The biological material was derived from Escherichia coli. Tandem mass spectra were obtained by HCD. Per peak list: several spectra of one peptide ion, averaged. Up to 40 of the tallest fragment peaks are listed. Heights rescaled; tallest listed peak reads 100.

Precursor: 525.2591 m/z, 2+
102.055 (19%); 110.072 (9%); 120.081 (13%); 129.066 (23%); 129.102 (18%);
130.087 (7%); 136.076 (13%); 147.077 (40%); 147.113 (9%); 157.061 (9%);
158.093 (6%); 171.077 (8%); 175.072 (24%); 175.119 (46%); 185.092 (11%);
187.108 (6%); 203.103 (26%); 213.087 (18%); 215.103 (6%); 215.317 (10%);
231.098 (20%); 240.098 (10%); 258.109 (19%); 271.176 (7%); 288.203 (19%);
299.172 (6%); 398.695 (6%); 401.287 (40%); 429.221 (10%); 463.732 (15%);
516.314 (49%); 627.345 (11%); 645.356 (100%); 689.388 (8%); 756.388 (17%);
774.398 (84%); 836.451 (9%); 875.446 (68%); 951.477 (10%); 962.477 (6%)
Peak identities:
175.119,y1 +R
288.203,y2 +L
401.287,y3 +L
516.314,y4 +D
645.356,y5 +E
774.398,y6 +E
875.446,y7 +T
962.477,y8 +S
175.072,b2 +SS
158.093,y1-17
271.176,y2-17
627.345,y5-18
756.388,y6-18
429.221,y7-18^2
157.061,b2-18
258.109,b3-18
147.077,a2
203.103,int. TE-28
213.087,int. TE-18
231.098,int. TE
102.055,immonium E
First choice: SSTEEDLLR
Confidence: high, 99%
Modified residues: none
Calculated monoisotopic mass: 1048.5037 Da
Cleavages seen: 8 of 8